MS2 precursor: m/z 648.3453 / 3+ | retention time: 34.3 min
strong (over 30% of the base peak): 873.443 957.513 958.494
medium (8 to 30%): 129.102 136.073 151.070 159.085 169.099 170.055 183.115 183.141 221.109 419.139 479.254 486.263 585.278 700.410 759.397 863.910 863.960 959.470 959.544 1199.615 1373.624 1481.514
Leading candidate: (ac)-TRTSVLADALNAINNAEK
ID confidence: about even, 60%
Close rivals: none of these - about even, 40%
Fragment assignments:
y1-18: 129.102
b9^2: 479.254
b6: 700.410
y7: 759.397
y8: 873.443
b9: 957.513

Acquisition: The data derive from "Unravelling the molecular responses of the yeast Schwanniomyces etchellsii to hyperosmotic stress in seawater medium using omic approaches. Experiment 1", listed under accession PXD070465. The sample: organism: Schwanniomyces etchellsii; strain: CECT 11406; material: yeast cells. Protease used: trypsin. Spectrometer: TripleTOF 6600+.